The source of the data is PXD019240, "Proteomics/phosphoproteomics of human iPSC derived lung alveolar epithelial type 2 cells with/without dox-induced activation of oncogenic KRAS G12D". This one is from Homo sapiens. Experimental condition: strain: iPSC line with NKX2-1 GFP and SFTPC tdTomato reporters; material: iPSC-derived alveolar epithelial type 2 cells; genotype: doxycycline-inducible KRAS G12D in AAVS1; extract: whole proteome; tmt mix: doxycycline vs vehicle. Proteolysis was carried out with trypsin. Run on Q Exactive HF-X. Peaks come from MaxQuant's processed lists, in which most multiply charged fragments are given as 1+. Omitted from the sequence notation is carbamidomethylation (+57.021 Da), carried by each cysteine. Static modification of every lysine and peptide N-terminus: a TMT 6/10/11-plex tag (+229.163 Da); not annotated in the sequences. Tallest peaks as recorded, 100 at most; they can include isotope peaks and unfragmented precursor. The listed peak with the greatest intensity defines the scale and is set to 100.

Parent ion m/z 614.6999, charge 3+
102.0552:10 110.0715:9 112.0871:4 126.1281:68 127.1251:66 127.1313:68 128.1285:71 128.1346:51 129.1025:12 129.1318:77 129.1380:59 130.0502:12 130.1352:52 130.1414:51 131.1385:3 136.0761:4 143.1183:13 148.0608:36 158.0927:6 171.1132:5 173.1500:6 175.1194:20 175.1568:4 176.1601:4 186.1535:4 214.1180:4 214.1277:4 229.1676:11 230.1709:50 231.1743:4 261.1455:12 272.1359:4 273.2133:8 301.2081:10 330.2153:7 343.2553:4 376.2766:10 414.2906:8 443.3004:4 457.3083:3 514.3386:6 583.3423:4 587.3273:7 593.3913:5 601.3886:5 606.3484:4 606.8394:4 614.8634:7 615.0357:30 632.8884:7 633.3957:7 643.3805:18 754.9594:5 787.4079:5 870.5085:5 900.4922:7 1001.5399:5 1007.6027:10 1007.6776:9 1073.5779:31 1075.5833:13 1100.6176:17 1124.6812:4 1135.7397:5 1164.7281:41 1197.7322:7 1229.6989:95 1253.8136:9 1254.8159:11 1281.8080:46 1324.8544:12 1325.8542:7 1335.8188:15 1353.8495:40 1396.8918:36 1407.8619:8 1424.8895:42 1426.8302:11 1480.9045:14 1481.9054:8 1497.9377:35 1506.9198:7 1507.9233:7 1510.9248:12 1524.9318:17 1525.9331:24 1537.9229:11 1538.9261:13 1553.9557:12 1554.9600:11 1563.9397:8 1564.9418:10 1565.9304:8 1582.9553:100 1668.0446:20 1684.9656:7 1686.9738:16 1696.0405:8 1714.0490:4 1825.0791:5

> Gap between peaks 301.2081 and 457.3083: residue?
Delta = 156.1002; match: arginine (R) (residue mass 156.1011).

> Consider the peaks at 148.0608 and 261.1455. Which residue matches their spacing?
The difference is 113.0847, which corresponds to leucine or isoleucine (L/I), residue mass 113.0841.

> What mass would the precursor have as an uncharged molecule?
1841.078 Da. Working: subtract the proton mass 1.00728 from the m/z, then multiply by 3.

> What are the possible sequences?
ARPLKQEAATGLE
Match confidence: very strong

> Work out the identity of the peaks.
- 148.0608: y1 +E
- 261.1455: y2 +L
- 301.2081: b1 +A
- 457.3083: b2 +R
- 1281.8080: b7
- 1524.9318: b10 +AAT
- 130.0502: y1-H2O
- 1007.6776: b5-NH3
- 1135.7397: b6-NH3
- 632.8884: b7-NH3²⁺
- 1335.8188: b8-NH3
- 1506.9198: b10-H2O
- 1563.9397: b11-H2O
- 273.2133: a1
- 1253.8136: a7
- 102.0552: imm. E
- 112.0871: imm. R-NH3
- 230.1709: whole tag
- 126.1281: reporter
- 127.1251: reporter
- 127.1313: reporter
- 128.1285: reporter
- 128.1346: reporter
- 129.1318: reporter
- 129.1380: reporter
- 130.1352: reporter
- 130.1414: reporter
- 131.1385: reporter
- 231.1743: whole tag+i
- 633.3957: b7-NH3²⁺+i
- 1254.8159: a7+i
- 1507.9233: b10-H2O+i
- 1525.9331: b10+i
- 1564.9418: b11-H2O+i